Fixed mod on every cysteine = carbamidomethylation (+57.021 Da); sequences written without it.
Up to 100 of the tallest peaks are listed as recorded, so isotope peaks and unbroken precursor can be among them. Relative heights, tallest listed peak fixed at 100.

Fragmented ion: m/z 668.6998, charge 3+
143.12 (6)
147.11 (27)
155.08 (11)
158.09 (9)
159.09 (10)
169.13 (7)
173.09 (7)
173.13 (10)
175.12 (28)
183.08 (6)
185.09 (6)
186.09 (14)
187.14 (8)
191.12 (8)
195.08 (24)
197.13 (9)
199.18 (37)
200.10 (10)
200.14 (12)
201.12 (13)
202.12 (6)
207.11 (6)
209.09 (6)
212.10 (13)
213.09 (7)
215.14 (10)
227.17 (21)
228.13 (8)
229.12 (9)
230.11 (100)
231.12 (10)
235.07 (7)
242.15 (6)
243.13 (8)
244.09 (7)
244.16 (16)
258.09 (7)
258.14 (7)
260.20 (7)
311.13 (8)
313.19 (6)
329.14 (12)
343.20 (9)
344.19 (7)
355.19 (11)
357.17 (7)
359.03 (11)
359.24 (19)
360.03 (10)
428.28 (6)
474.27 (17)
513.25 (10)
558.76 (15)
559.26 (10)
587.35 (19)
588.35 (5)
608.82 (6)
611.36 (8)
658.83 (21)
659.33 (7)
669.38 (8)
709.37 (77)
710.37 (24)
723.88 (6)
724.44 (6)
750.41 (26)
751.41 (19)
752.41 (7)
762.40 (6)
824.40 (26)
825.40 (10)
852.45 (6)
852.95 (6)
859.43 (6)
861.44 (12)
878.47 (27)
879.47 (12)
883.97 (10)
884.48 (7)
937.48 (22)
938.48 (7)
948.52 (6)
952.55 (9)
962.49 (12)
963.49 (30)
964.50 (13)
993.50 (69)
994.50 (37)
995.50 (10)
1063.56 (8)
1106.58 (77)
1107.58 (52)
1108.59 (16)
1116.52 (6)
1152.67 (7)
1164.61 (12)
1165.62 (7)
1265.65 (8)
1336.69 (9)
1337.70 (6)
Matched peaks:
- y1 +R, 175.12
- y4 +NSH, 513.25
- y6 +PV, 709.37
- y6 2+, 355.19
- y7 +D, 824.40
- y8 +I, 937.48
- y11 +GGI, 1164.61
- y12 +T, 1265.65
- y13 +A, 1336.69
- b2 +LL, 227.17
- y1-NH3, 158.09
- a2, 199.18
- int(ATG-H2O), 212.10
- int(GGI), 228.13
- int(ATG), 230.11
- int(EAQ-H2O), 311.13
- int(AQI), 313.19
- int(EAQ), 329.14
- int(IATG), 343.20
- int(ATG) isotope, 231.12
- y6 isotope, 710.37
- y7 isotope, 825.40
- y8 isotope, 938.48
- y11 isotope, 1165.62
- y13 isotope, 1337.70
Top hit: LLEAQIATGGIIDPVNSHR
Estimated confidence: confident, 99%
Chemical formula: C87H146N26O28; Theoretical neutral mass: 2003.0800 Da; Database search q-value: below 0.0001; Protein: Epiplakin 1 (EPPK1, A0A671YTV5); Position in protein: 361-379; Residues the ladder does not order: E3-I6, G9-I11, P14-V15, N16-H18

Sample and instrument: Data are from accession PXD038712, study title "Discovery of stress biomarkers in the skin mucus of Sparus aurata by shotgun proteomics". Organism of origin: Sparus aurata. The sample: material: skin mucus; treatment: hypoxia. Protein digestion was performed with trypsin. Run on Q Exactive.